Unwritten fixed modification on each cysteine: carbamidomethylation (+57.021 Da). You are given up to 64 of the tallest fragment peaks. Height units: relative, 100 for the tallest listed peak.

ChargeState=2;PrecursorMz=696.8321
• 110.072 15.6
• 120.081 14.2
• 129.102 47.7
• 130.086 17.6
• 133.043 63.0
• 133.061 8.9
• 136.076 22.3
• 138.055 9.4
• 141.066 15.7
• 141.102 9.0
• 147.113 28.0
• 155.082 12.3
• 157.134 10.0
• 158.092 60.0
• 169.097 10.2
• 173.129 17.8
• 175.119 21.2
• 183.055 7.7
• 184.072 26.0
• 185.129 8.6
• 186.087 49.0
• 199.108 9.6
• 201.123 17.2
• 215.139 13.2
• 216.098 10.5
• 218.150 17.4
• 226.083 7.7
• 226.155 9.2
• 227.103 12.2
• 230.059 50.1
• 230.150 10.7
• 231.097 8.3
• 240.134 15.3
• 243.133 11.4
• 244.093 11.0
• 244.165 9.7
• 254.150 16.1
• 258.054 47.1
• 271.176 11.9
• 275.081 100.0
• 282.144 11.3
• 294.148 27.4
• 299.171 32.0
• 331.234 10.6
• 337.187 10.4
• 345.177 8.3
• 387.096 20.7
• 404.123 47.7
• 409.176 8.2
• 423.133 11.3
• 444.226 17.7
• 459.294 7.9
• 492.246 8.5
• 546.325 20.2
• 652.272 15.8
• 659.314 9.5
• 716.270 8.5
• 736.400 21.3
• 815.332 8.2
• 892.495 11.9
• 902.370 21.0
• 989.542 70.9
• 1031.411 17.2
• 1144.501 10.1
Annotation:
* 147.113 = y1
* 218.150 = y2
* 331.234 = y3
* 459.294 = y4
* 546.325 = y5
* 736.400 = y6
* 892.495 = y8
* 989.542 = y9
* 275.081 = b2
* 404.123 = b3
* 129.102 = y1-H2O
* 130.086 = y1-NH3
* 201.123 = y2-NH3
* 258.054 = b2-NH3
* 387.096 = b3-NH3
* 133.043 = a1
* 254.150 = int(PGV)
* 444.226 = int(PGVW[Trp->Kynurenin])
* 659.314 = int(PGVW[Trp->Kynurenin]SQ)
Candidate: CNEPGVW[Trp->Kynurenin]SQLAK (0.90)
Modified residues: oxidation to kynurenine on W7
Chemical formula: C59H93N17O20S
Precursor error: -0.5 ppm
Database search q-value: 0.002
Observed mass: 1391.650 Da

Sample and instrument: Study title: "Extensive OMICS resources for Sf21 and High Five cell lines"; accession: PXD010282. Organisms in this study: Spodoptera frugiperda and Trichoplusia ni. The digesting enzyme was trypsin. Fragment m/z values are singly charged equivalents where a charge could be assigned, and as recorded otherwise.